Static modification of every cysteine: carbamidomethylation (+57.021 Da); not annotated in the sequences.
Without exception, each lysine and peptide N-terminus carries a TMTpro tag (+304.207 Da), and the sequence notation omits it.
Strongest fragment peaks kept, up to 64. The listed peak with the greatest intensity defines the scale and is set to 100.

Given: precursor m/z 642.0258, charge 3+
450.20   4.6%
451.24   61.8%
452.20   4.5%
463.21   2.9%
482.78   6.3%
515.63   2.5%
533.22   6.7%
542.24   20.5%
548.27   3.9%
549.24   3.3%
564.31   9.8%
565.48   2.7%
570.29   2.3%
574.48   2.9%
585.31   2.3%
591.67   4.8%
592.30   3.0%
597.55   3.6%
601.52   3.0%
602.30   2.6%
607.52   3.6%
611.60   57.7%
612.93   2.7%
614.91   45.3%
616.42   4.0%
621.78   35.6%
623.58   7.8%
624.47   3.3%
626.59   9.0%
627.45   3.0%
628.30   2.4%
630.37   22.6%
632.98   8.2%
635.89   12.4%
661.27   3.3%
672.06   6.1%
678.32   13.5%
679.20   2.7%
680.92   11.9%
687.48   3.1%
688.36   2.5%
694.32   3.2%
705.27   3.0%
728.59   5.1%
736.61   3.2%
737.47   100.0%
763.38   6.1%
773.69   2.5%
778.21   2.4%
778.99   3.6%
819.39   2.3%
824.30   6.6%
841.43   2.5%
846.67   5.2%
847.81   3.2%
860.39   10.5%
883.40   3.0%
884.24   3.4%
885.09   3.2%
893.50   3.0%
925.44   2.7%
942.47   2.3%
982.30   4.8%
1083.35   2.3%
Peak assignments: 451.24 -> y1, 452.20 -> y1 isotope, 542.24 -> b7^2, 564.31 -> y2, 565.48 -> y2 isotope, 614.91 -> b8-18^2, 635.89 -> precursor-18^3, 678.32 -> y3, 679.20 -> y3 isotope, 680.92 -> b9^2, 737.47 -> b10^2, 819.39 -> b5, 841.43 -> y4, 942.47 -> y5, 982.30 -> b6, 1083.35 -> b7
Match: NALESYTYNIK - 0.99
Precursor mass error: -2.2 ppm
Matched intensity: 50%
Bond coverage: 6 of 10
Species: Homo sapiens
Residues the ladder does not order: N1-S5

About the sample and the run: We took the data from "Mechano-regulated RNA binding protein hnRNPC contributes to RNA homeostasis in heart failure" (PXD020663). The sample was obtained from Homo sapiens. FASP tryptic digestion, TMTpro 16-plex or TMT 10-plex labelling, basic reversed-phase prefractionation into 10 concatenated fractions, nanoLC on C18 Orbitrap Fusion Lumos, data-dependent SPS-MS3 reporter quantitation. The digesting enzyme was trypsin. Instrument: Orbitrap Fusion Lumos, CID. The fragment scans are low resolution (about ±0.5 m/z).